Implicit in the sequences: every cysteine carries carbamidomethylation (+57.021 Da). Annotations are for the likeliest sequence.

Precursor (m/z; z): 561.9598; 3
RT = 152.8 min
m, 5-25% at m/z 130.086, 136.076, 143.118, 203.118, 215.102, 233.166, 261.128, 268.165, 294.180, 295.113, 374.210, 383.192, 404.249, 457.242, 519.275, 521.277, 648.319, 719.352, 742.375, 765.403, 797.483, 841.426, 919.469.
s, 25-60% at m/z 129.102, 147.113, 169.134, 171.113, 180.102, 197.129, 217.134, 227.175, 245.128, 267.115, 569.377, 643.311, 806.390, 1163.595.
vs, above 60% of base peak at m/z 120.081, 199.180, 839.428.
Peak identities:
y1 +K 147.113
y3 +KE 404.249
y4 +D 519.275
y5 +E 648.319
y6 +A 719.352
y7 +S 806.390
y8 +L 919.469
y10 +PF 1163.595
b2 +IL 227.175
b3 +M(+15.99) 374.210
b4 +F 521.277
b6 +PF 765.403
y1-H2O 129.102
y1-NH3 130.086
a2 199.180
Imm-F 120.081
Sequences that fit: {"ILM(+15.99)FPFLSAEDKEK": "99%"}
PTMs: oxidation on M3; Elemental formula: C78H122N16O23S; Error: -0.8 ppm

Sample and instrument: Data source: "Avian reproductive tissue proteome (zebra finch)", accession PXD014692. Sample from Taeniopygia guttata. Sample details: run type: fraction series; extract: RIPA buffer protein extract, SDS-PAGE in-gel tryptic digest. Digest: trypsin. Measured on Q Exactive (HCD).